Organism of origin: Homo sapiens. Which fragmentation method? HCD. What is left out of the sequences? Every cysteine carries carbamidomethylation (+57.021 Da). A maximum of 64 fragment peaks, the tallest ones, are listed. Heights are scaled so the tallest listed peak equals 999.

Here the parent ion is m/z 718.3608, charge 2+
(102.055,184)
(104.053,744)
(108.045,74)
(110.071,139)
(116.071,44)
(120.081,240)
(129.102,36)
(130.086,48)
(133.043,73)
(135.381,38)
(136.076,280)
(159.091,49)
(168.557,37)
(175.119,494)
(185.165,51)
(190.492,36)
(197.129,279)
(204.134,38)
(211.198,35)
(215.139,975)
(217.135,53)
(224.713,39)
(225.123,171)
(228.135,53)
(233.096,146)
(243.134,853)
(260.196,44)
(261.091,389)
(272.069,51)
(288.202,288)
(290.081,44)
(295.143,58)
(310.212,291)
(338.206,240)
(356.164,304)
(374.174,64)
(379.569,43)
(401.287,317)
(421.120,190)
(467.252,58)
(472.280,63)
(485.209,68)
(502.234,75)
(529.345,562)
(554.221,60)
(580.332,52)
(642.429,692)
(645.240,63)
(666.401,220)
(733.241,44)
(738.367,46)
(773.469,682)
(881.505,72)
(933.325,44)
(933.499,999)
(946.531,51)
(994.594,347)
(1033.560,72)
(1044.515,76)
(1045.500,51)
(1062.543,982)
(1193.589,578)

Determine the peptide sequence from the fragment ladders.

Precursor m/z 718.3608 at 2+ works out to 1434.707 Da neutral mass.

y ions, from the C-terminus, starting at water plus a proton (19.018):
y1 175.119: +156.101 = R
y2 288.202: +113.083 = L/I
y3 401.287: +113.085 = L/I
y4 529.345: +128.058 = Q
y5 642.429: +113.084 = L/I
y6 773.469: +131.040 = M
y7 933.499: +160.030 = C(+57.02)
y8 1062.543: +129.044 = E
y9 1193.589: +131.046 = M
From the last y ion to the intact peptide (MH+): 242.13 = maybe E + L/I, or K + N; order not shown

b ladder (N-terminus first), start = proton (1.007):
b2 243.134: +242.127 = maybe E + L/I, or K + N; order not shown
b3 374.174: +131.040 = M

Combined: [242.127 Da]MECMLQLLR. These steps give only the mass of each gap. L is written for L/I.

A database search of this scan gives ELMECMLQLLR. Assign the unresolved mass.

242.127 Da is EL, whose residues add up to 242.127.
Whole peptide: calculated 1434.703 Da, measured 1434.707.

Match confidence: almost certain
Annotation: 102.055 = a1; 104.053 = M immonium; 133.043 = C(cam) immonium; 175.119 = y1; 215.139 = a2; 225.123 = b2-H2O; 233.096 = int(ME-CO); 243.134 = b2; 261.091 = int(ME); 272.069 = int(EC-H2O); 288.202 = y2; 290.081 = int(EC); 356.164 = b3-H2O; 374.174 = b3; 401.287 = y3; 421.120 = int(MEC); 467.252 = y7(2+); 485.209 = b4-H2O; 529.345 = y4; 642.429 = y5; 645.240 = b5-H2O; 773.469 = y6; 933.499 = y7; 1062.543 = y8; 1193.589 = y9